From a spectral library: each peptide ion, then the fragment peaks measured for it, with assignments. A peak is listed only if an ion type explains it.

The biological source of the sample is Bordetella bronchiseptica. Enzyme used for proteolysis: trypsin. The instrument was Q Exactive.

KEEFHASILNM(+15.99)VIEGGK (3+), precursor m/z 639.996
102.055 222 immonium E
104.053 185 immonium M
110.072 961 immonium H
120.081 586 immonium F
129.102 999 y1-H2O
130.086 205 y1-NH3
147.113 328 y1
204.134 184 y2
261.155 482 y3
300.154 209 internal IEG
336.161 311 b5++
390.197 400 y4
415.192 247 b7++
503.283 391 y5
671.313 230 b5
799.433 250 y8-CH4SO
863.425 194 y8
Assignment confidence: 0.99

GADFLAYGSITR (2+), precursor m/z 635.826
101.071 270 a2
120.081 999 immonium F
129.066 107 b2
136.076 362 immonium Y
175.119 499 y1
244.092 293 b3
533.305 202 y5
696.366 279 y6
880.488 179 y8
Assignment confidence: 0.99

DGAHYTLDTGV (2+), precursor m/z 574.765
110.072 873 immonium H
118.087 530 y1
136.076 999 immonium Y
175.107 421 y2
353.156 226 a4
381.151 432 b4
544.215 241 b5
627.252 193 b6-H2O
645.263 214 b6
873.372 172 b8
Assignment confidence: 0.99